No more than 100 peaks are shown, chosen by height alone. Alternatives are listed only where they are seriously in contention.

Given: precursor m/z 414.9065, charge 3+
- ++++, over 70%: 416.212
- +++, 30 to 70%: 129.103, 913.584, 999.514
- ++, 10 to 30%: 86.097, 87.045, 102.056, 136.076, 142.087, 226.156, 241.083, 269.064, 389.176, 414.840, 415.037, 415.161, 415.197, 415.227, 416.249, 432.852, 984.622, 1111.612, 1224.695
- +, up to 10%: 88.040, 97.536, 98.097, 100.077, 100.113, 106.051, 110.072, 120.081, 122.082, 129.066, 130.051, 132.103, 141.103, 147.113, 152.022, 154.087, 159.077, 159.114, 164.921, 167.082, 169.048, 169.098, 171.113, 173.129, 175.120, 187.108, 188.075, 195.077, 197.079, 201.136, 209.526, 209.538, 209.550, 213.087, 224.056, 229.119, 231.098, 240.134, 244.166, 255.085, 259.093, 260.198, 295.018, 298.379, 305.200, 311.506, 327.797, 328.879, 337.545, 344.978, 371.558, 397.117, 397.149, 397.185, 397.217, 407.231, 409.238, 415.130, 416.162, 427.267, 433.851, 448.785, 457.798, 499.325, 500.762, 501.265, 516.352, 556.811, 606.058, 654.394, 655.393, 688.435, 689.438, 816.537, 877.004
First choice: EEAPKTAQKKL - very strong, 99%
Calculated mass: 1241.6980 Da | Precursor error: -0.2 ppm | Intensity explained: 23% | Protein: Inhibitor of growth protein 4 (ING4, Q9UNL4) | Position in protein: 152-162
Peak annotations:
- 86.10: Imm-L/I
- 102.06: a_1
- 132.10: y_1
- 231.10: a_2
- 241.08: b_2-H2O
- 259.09: b_2
- 260.20: y_2
- 305.20: y_8³⁺
- 328.88: y_9³⁺
- 448.79: y_8-NH3²⁺
- 499.33: y_4-NH3
- 516.35: y_4
- 654.39: PKTAQK internal
- 655.39: PKTAQK internal isotope
- 688.44: y_6
- 689.44: y_6 isotope
- 816.54: y_7
- 913.58: y_8
- 984.62: y_9
- 1111.61: b_10

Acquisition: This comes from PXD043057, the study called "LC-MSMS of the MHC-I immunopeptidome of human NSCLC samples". Source species: Homo sapiens. The sample: material: lung tumor tissue; clinical group: non-small cell lung carcinoma; extract: MHC class I immunoprecipitation (W6/32), eluted peptides. No digest: the peptides were measured without adding a protease. Data acquired on orbitrap.